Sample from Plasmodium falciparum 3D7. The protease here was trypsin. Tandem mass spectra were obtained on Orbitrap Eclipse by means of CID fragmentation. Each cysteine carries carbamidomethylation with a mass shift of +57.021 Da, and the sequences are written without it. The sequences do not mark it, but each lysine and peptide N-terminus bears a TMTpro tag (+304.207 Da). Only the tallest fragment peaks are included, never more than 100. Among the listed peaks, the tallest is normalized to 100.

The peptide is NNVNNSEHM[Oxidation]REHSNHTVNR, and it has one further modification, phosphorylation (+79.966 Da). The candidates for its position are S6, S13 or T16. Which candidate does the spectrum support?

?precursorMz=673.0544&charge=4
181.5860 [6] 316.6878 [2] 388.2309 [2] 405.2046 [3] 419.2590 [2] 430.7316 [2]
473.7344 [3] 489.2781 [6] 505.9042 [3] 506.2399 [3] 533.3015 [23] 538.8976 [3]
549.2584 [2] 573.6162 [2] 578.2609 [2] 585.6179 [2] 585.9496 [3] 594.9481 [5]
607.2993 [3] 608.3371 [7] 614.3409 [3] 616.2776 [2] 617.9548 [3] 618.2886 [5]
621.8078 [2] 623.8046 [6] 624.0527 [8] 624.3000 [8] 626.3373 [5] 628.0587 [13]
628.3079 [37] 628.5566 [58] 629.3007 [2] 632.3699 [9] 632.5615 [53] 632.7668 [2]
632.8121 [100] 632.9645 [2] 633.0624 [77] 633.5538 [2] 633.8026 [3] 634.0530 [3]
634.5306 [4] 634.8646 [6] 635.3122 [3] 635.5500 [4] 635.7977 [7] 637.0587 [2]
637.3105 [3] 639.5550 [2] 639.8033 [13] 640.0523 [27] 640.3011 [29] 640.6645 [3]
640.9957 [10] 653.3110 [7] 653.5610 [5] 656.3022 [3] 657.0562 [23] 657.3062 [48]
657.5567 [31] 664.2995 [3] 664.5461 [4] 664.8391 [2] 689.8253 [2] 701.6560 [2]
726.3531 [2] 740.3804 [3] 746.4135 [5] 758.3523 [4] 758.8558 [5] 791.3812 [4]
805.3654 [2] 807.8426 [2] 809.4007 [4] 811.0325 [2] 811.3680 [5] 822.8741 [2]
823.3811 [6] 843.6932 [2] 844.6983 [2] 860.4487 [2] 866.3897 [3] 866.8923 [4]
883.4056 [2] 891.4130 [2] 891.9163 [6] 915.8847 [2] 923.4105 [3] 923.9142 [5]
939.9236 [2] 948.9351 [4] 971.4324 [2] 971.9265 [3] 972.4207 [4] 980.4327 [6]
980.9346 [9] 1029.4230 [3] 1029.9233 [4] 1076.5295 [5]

Take y4 at 489.2781, y5 at 626.3373 and y6 at 740.3804: this evidence fits S13 and not T16. Compatible with b12(3+) at 594.9481, b12(2+) at 891.9163 and b7 at 1076.5295: S13. Not compatible: S6. S13 carries the modification: NNVNNSEHM[Oxidation]REHS[Phospho]NHTVNR.

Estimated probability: 99%
Explained peaks: 657.31: p-CH4SO(4+)+i; 657.56: p-CH4SO(4+)+2i; 533.30: b2; 657.06: p-CH4SO(4+); 632.37: b3; 980.93: y16-H3PO4(2+)+i; 489.28: y4; 980.43: y16-H3PO4(2+); 823.38: b11(2+); 891.92: b12(2+); 594.95: b12(3+); 923.91: y15-H3PO4(2+)+i; 746.41: b4; 1076.53: b7; 758.86: y12-H3PO4(2+)+i; 626.34: y5; 866.89: y14-H3PO4(2+)+i; 758.35: y12-H3PO4(2+); 809.40: y7-H3PO4; 1029.92: y16(2+)+i; 473.73: y8-H3PO4(2+); 923.41: y15-H3PO4(2+); 866.39: y14-H3PO4(2+); 740.38: y6; 405.20: y7-H3PO4(2+); 607.30: b8(2+); 1029.42: y16(2+); 822.87: y13-H3PO4(2+); 860.45: b5; 388.23: y3; 883.41: b12-NH3(2+); 549.26: b11(3+); 419.26: b1; 689.83: y11-H3PO4(2+)